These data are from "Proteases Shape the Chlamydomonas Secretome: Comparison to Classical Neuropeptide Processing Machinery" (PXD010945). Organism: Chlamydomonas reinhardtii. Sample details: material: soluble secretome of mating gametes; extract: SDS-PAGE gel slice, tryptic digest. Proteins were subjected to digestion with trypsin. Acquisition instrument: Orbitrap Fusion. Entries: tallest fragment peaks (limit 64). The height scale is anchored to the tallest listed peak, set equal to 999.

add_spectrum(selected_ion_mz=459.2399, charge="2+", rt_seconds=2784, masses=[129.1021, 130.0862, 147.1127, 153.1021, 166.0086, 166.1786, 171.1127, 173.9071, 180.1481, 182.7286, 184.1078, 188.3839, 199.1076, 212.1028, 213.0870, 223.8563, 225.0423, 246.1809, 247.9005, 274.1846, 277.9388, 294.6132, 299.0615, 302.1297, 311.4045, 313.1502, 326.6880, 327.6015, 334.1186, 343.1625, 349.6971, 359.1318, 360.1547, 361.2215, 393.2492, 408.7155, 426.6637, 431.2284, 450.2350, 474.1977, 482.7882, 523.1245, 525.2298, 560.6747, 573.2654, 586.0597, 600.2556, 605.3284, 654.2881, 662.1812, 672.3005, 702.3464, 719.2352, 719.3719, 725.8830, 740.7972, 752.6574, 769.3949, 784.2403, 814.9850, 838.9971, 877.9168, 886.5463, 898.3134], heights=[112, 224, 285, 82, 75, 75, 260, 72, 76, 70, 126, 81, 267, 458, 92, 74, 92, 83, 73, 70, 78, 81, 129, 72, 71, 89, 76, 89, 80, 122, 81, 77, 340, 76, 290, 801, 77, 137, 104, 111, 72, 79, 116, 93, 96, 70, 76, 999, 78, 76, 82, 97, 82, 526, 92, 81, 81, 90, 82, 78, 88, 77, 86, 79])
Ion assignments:
ion	m/z
y1	147.1127
y2	246.1809
y3	393.2492
y5	605.3284
y6	719.3719
y7++	408.7155
b2	199.1076
b3	313.1502
b5	525.2298
b6	672.3005
y1-H2O	129.1021
y1-NH3	130.0862
y6-NH3	702.3464
b6-H2O	654.2881
a2	171.1127
p-H2O++	450.2350
internal-PN-CO	184.1078
internal-PN	212.1028
internal-PD	213.0870
internal-PDF	360.1547
internal-NPDF	474.1977
Proposed peptide: TPNPDFVK (99%)
Modifications: none
Formula: C42H64N10O13
Calculated mass: 916.4654 Da
Mass error: -0.2 ppm
Share of listed intensity explained: 61%
Cleavages seen: 6 of 7
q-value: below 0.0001
From protein: Uncharacterized protein (CHLRE_13g573250v5, A8HSU1)
Residues: 120-127
Organism: Chlamydomonas reinhardtii